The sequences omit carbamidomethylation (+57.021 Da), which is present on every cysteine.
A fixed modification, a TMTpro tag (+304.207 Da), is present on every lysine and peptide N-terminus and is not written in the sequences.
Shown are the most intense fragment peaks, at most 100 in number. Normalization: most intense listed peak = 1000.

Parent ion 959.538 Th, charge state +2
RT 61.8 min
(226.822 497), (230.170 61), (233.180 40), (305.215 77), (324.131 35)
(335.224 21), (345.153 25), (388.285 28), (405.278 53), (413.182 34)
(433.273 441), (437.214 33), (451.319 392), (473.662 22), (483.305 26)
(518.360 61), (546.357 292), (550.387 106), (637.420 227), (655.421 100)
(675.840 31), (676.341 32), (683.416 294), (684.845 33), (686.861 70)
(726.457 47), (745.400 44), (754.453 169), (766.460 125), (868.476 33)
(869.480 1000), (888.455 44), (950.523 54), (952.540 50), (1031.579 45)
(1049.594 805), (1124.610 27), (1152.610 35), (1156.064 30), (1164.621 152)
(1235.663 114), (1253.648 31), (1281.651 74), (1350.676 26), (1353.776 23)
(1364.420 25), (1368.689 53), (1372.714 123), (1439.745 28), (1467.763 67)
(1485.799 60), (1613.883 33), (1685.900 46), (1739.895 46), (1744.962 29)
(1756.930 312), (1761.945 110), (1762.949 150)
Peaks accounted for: 451.319 -> y1 | 550.387 -> y2 | 637.420 -> y3 | 766.460 -> y4 | 952.540 -> y5 | 1049.594 -> y6 | 1164.621 -> y7 | 1235.663 -> y8 | 1372.714 -> y9 | 686.861 -> y9 2+ | 1485.799 -> y10 | 433.273 -> b1 | 546.357 -> b2 | 683.416 -> b3 | 754.453 -> b4 | 869.480 -> b5 | 1152.610 -> b7 | 1281.651 -> b8 | 1368.689 -> b9 | 684.845 -> b9 2+ | 1467.763 -> b10 | 1031.579 -> y6-H2O | 1350.676 -> b9-H2O | 675.840 -> b9-H2O 2+ | 405.278 -> a1 | 518.360 -> a2 | 655.421 -> a3 | 726.457 -> a4 | 1124.610 -> a7 | 950.523 -> parent-H2O 2+ | 324.131 -> internal HAD | 413.182 -> internal PWE | 437.214 -> internal LHAD | 305.215 -> tag ion | 676.341 -> b9-H2O 2+ isotope
Top hit: QLHADPWESVK
Probability correct: 0.99
Runners-up: nothing close
Intensity explained: 76% | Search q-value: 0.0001 | From protein: Small ribosomal subunit protein bS1 (rpsA, Q6MP05) | Position in protein: 294-304 | Measured neutral mass: 1917.061 Da | Order taken from the database: none

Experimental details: The analysed material came from Bdellovibrio bacteriovorus HD100. Sample conditions: strain: HD100 and K-12 MG1655; material: cell pellet; genotype: wild type; medium: Ca/HEPES buffer. Proteins were proteolysed with trypsin. The measurements were made on Orbitrap Fusion Lumos.